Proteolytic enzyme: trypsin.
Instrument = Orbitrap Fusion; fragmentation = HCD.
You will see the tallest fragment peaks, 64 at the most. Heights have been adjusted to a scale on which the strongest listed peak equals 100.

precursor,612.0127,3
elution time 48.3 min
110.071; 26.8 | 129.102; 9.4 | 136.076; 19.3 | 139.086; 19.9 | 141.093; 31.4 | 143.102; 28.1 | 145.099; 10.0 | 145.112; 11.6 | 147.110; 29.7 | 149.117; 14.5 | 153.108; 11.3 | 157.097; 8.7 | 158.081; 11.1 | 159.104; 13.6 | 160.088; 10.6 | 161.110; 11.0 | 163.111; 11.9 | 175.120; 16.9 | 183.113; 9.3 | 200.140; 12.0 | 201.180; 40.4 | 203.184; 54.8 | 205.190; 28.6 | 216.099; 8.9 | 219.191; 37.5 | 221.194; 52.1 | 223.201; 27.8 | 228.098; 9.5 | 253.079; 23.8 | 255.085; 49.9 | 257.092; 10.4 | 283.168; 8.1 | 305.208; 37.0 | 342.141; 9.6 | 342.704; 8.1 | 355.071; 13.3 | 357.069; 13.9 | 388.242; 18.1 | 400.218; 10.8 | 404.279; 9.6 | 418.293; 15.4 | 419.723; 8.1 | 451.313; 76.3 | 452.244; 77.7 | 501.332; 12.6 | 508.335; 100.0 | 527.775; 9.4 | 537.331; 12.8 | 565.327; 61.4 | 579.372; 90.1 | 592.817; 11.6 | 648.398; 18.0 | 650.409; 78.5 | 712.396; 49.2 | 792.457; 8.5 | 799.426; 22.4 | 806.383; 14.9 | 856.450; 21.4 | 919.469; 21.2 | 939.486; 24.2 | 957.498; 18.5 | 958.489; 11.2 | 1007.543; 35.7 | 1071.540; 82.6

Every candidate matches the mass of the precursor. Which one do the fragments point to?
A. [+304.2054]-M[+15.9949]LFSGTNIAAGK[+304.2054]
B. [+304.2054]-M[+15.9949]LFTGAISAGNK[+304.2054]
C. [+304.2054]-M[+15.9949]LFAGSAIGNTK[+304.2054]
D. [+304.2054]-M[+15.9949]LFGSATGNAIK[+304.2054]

A. Matched fragment ions of the b and y series: 11 for A, 4 for B, 4 for C and 5 for D.

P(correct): 99%
Interpreted peaks:
508.335 → y(2)
579.372 → y(3)
1071.540 → b(7)
650.409 → y(4)
452.244 → b(1)
451.313 → y(1)
565.327 → b(2)
712.396 → b(3)
305.208 → whole tag
1007.543 → b(7)-CH4SO
939.486 → b(6)-H2O
799.426 → b(4)
856.450 → b(5)
957.498 → b(6)
648.398 → b(3)-CH4SO
537.331 → a(2)
501.332 → b(2)-CH4SO
400.218 → TNIA internal